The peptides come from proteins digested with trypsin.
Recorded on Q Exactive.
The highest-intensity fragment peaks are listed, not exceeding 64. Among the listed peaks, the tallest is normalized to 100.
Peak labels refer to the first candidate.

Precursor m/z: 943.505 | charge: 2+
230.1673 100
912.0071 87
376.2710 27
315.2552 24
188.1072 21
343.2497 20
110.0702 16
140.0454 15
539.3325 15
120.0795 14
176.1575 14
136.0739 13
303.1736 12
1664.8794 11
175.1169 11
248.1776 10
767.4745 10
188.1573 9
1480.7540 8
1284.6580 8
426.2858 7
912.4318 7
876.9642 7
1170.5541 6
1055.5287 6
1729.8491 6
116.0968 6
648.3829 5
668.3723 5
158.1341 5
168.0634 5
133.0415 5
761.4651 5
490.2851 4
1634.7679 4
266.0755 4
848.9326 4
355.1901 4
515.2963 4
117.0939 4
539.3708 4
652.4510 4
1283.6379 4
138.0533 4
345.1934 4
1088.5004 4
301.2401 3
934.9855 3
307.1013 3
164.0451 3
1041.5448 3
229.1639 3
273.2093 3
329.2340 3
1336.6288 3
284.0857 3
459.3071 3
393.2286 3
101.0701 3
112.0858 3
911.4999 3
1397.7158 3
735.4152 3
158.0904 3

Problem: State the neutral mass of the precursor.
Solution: 1884.995 Da; that is (m/z − 1.00728) times 2.

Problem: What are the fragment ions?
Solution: {"376.2710": "y1 +K(tmt)", "539.3325": "y2 +Y", "668.3723": "y3 +E", "1055.5287": "y6 +C(cam)NL", "1170.5541": "y7 +D", "1283.6379": "y8 +L", "343.2497": "b1 +(tmt)-I", "490.2851": "b2 +M(ox)", "426.2858": "b2-CH4SO", "539.3708": "b3-CH4SO", "652.4510": "b4-CH4SO", "767.4745": "b5-CH4SO", "1041.5448": "b7-CH4SO", "315.2552": "a1", "911.4999": "prec-CH4SO++", "934.9855": "prec-NH3++", "133.0415": "imm C(cam)", "136.0739": "imm Y", "230.1673": "cleaved tag"}

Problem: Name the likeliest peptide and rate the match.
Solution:
#1 (tmt)-IM(ox)LLDC(cam)NLEYK(tmt) (99%)

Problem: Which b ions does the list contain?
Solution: b1 and b2.

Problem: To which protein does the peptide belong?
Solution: T-complex protein 1 subunit gamma (NEMVEDRAFT_v1g237354, A7SLL4), residues 235 to 245; it is shared, with other genes numbering 1.

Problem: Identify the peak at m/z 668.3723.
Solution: At m/z 668.3723 the ion is y3, which denotes the last 3 residues (EYK), charge 1+.

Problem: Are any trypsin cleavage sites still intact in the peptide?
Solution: No site was missed.